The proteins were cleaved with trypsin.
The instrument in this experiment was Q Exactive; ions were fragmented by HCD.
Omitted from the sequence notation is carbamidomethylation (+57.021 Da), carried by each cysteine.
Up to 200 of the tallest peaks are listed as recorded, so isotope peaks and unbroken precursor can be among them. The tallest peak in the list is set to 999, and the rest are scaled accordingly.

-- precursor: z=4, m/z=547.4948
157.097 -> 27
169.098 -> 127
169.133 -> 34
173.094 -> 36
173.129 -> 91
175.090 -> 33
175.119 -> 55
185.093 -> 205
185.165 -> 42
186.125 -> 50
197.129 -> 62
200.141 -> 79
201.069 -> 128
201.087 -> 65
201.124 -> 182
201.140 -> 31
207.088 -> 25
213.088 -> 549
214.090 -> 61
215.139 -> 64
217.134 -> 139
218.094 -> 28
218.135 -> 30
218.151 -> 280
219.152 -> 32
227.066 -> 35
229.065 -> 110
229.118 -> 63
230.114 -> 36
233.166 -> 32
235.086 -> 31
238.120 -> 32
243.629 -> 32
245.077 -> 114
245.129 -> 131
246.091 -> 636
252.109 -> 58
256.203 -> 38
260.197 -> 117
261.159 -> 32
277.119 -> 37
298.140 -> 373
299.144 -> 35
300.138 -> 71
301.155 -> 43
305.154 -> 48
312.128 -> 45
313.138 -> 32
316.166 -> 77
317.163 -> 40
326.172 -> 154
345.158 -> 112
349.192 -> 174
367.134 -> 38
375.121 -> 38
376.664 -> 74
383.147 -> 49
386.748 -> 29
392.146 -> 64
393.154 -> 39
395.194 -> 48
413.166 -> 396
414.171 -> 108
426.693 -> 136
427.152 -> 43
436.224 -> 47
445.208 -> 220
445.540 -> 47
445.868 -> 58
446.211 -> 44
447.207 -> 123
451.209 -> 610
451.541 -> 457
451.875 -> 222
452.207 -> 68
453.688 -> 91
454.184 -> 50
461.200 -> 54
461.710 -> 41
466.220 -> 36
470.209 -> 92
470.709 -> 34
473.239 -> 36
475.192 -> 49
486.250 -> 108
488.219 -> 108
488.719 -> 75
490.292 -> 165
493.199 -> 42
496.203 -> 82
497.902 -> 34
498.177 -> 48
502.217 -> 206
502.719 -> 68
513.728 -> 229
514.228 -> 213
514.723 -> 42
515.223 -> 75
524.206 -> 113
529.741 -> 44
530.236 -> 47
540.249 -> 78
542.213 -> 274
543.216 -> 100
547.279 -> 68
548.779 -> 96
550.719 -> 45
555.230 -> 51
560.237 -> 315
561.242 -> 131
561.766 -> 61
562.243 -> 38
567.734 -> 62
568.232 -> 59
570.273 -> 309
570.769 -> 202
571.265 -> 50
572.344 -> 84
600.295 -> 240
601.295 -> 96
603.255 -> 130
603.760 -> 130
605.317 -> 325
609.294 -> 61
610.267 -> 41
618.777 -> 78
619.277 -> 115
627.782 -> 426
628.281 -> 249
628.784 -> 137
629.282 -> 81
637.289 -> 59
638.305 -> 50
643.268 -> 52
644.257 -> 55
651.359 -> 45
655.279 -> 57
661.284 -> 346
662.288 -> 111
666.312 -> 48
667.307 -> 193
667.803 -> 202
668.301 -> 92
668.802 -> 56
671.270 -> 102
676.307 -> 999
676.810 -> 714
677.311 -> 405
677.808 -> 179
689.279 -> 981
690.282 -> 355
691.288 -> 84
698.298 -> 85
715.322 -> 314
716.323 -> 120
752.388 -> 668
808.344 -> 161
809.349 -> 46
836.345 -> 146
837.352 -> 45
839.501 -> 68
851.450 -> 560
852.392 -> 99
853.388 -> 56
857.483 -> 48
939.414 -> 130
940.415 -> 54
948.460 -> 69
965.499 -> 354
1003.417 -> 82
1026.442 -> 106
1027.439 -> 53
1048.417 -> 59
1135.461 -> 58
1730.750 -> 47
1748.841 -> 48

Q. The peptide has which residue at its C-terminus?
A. Lysine, written K.

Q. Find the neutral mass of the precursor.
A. 2185.950 Da, obtained as 4 × (m/z − 1.00728).

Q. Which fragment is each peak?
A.
676.307 y12++
689.279 b6
676.810 y12++ isotope
451.209 y12+++
213.088 int. PD
451.541 y12+++ isotope
627.782 y11++
677.311 y12++ 2nd isotope
413.166 int. PAED
298.140 int. PAE
690.282 b6 isotope
661.284 a6
560.237 b5
715.322 y6
570.273 y10++
218.151 y2
542.213 int. PAEDE
628.281 y11++ isotope
600.295 y5
513.728 y9++
451.875 y12+++ 2nd isotope
445.208 b4
514.228 y9++ isotope
185.093 int. PD-CO
570.769 y10++ isotope
667.803 y12-NH3++
667.307 y12-H2O++
201.124 y2-NH3
677.808 y12++ 3rd isotope
349.192 y3
326.172 int. PDL
836.345 b7
217.134 a2
628.784 y11++ 2nd isotope
426.693 y7++
245.129 b2
561.242 b5 isotope
939.414 y8
169.098 int. PA
716.323 y6 isotope
619.277 y11-H2O++ isotope
245.077 int. ED
662.288 a6 isotope
486.250 y4
414.171 int. PAED isotope
1026.442 y9
671.270 b6-H2O
543.216 int. PAEDE isotope
601.295 y5 isotope
470.209 y8++
668.301 y12-NH3++ isotope
698.298 y6-NH3
691.288 b6 2nd isotope
629.282 y11++ 3rd isotope
200.141 y2-H2O
618.777 y11-H2O++
316.166 b3
452.207 y12+++ 3rd isotope
201.087 int. AE
392.146 int. DEF
229.118 int. DL
214.090 int. PD isotope
1048.417 b9
252.109 int. NH
668.802 y12-NH3++ 2nd isotope
940.415 y8 isotope
461.200 y8-H2O++
1027.439 y9 isotope
383.147 int. NHM
498.177 int. N(+0.98)NHM
837.352 b7 isotope
446.211 b4 isotope
562.243 b5 2nd isotope
277.119 int. EF
473.239 int. FPDL
173.094 int. AE-CO
299.144 int. PAE isotope
227.066 int. ED-H2O
470.709 y8++ isotope
243.629 y4++
219.152 y2 isotope

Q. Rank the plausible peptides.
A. FPAEDEFPDLSSHN(+0.98)NHMAK - 95%

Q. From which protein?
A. Creatine kinase B-type (Ckb, Q04447), residues 14 to 32.

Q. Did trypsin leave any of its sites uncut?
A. Missed sites: 0.

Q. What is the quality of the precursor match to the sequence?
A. Calc. m/z 547.4916, error +5.8 ppm.